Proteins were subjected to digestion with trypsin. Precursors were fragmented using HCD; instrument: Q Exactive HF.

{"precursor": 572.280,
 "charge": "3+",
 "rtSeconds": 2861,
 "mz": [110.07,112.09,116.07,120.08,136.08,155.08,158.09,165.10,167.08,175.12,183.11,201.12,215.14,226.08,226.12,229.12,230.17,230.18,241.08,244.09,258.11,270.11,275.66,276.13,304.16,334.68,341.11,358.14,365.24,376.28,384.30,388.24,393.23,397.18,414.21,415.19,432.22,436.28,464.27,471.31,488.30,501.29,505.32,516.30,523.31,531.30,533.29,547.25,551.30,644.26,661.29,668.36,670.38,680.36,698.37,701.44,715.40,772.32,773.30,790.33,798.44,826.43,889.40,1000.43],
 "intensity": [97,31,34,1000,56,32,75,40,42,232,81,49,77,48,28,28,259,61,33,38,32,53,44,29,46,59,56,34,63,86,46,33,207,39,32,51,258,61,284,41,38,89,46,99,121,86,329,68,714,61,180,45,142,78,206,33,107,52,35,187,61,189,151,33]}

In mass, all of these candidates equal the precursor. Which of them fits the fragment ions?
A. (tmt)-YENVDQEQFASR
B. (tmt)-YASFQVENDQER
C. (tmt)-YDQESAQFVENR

B, which is (tmt)-YASFQVENDQER.

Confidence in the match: 0.99
Identified fragments: 175.12 [y1], 304.16 [y2], 432.22 [y3], 547.25 [y4], 661.29 [y5], 790.33 [y6], 889.40 [y7], 393.23 [b1], 464.27 [b2], 551.30 [b3], 698.37 [b4], 826.43 [b5], 158.09 [y1-NH3], 414.21 [y3-H2O], 415.19 [y3-NH3], 644.26 [y5-NH3], 772.32 [y6-H2O], 773.30 [y6-NH3], 1000.43 [y8-NH3], 533.29 [b3-H2O], 680.36 [b4-H2O], 365.24 [a1], 436.28 [a2], 523.31 [a3], 670.38 [a4], 798.44 [a5], 201.12 [internal-VE-CO], 226.08 [internal-EN-H2O], 229.12 [internal-VE], 244.09 [internal-EN], 258.11 [internal-QE], 276.13 [internal-FQ], 358.14 [internal-NDQ], 112.09 [immonium R-NH3], 120.08 [immonium F], 136.08 [immonium Y], 230.17 [cleaved tag]